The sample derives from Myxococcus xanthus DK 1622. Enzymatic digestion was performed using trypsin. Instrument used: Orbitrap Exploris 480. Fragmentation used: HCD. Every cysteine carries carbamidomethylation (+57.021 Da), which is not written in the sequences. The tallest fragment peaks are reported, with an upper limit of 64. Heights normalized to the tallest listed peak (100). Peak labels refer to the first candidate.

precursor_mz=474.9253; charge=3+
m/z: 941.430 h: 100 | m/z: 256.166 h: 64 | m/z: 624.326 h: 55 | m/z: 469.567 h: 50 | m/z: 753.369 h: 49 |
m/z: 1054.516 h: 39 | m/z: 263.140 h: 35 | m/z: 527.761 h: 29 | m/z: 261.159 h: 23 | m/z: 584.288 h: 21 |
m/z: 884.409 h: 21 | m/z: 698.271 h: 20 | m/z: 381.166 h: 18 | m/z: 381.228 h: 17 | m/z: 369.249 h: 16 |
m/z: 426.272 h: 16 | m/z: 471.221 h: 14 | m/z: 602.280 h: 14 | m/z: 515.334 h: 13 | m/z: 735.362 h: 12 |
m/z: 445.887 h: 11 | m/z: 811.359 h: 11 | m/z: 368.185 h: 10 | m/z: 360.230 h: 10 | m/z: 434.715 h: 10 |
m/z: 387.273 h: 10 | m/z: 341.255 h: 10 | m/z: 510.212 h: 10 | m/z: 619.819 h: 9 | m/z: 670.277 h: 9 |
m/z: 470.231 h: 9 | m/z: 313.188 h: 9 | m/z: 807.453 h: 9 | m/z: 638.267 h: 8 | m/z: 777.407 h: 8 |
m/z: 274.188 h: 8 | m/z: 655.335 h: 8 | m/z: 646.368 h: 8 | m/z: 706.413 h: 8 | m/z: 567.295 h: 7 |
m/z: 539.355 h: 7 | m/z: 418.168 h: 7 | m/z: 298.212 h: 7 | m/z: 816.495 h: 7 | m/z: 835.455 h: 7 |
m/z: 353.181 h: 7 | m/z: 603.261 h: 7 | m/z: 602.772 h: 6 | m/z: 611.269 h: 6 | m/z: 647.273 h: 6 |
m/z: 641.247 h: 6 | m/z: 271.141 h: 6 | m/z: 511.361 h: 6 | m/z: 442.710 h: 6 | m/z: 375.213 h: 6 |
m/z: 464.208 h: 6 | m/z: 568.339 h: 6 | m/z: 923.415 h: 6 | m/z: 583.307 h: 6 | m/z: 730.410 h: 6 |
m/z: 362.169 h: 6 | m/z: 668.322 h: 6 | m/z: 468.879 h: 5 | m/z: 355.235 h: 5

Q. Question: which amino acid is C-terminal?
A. Lysine, K.

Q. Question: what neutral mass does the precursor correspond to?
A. Taking the proton mass 1.00728 off the m/z and then multiplying by 3 gives 1421.754 Da.

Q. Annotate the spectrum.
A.
381.23,y3 +HPK
624.33,y5 +GW
753.37,y6 +E
884.41,y7 +M
442.71,y7++
941.43,y8 +G
471.22,y8++
1054.52,y9 +L
527.76,y9++
619.82,y11++ +AL
655.34,y12++ +A
256.17,b3 +LAA
369.25,b4 +L
539.36,b6 +LG
735.36,y6-H2O
368.19,y6-H2O++
923.42,y8-H2O
341.26,a4
511.36,a6
298.21,internal ALL
355.24,internal ALLG
381.17,internal GWH
510.21,internal EGWH

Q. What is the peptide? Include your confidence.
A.
  LAALLGMEGWHPK (confidence 99%)
Apparently also in the isolation window: GPMLHGALMQLVR, charge 3, m/z 474.93; its peaks: y2 274.19, y3 387.27, y4 515.33, y5 646.37, b8 777.41